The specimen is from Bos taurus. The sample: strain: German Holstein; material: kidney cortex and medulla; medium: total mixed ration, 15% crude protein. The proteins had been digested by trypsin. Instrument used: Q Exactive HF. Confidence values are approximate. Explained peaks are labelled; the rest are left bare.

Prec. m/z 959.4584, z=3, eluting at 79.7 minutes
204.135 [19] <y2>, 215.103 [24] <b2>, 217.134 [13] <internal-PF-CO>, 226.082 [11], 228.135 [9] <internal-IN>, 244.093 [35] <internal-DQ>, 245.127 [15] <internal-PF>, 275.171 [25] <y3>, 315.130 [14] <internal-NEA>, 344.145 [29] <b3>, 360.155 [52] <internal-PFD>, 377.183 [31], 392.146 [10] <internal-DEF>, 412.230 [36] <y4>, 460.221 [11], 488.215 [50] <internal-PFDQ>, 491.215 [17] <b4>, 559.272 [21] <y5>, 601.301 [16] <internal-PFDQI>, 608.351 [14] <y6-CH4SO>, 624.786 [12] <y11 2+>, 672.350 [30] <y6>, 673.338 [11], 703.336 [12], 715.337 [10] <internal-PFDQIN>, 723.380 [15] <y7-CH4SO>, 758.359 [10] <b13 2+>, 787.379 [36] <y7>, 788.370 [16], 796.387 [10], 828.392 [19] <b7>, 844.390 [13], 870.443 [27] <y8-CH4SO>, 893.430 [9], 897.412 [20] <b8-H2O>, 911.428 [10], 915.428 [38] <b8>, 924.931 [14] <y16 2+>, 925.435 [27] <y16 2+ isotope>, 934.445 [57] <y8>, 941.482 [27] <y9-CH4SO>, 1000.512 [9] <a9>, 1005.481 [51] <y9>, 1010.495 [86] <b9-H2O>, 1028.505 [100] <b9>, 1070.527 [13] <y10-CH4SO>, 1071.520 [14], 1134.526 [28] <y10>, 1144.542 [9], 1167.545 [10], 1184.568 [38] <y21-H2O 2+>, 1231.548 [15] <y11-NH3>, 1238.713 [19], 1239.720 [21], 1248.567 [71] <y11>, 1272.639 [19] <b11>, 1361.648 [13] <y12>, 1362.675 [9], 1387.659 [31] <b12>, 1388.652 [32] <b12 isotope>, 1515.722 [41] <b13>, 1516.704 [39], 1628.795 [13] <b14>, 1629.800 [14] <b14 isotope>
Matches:
- VDEFVTHSLPFDQINEAFDLM(ox)HAGK - very high
PTMs: oxidation on M21
Formula: C129H190N32O41S
Monoisotopic mass: 2875.3487 Da
Share of listed intensity explained: 84%
Bond coverage: 19 of 24
Observed mass: 2875.353 Da
Order not shown by the fragments: V1-D2, V5-H7, P10-F11, G24-K25